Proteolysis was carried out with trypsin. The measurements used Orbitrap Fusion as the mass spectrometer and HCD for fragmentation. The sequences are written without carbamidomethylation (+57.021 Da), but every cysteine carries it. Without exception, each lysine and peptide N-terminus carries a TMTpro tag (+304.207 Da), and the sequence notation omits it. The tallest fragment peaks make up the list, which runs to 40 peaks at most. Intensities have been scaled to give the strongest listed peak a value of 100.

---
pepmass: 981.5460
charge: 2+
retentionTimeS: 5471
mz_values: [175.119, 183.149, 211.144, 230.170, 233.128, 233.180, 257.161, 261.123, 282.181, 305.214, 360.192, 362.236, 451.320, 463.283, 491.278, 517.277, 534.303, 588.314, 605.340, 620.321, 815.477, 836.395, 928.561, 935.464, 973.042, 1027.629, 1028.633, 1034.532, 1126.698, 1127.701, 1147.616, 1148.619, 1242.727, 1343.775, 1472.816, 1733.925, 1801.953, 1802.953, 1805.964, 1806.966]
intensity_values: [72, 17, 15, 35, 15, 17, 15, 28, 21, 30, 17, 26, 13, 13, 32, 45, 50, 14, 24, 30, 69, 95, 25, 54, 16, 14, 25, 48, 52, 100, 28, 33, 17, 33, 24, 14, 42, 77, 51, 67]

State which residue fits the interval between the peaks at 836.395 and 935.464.
Gap 99.069: valine (V), residue mass 99.068.

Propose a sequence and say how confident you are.
GEETDVVLPLAPYVR
Estimated probability: 99%

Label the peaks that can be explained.
175.119  y1
534.303  y4
605.340  y5
815.477  y7
928.561  y8
1027.629  y9
1126.698  y10
362.236  b1
491.278  b2
620.321  b3
836.395  b5
935.464  b6
1034.532  b7
1147.616  b8
257.161  y2-NH3
517.277  y4-NH3
588.314  y5-NH3
463.283  a2
973.042  p-NH3^2
183.149  int. LP-CO
211.144  int. LP
233.128  int. PY-CO
261.123  int. PY
282.181  int. PLA
360.192  int. PYV
305.214  cleaved tag
1148.619  b8 isotope

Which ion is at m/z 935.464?
Assignment for m/z 935.464: b6, i.e. the first 6 residues (GEETDV), charge 1+.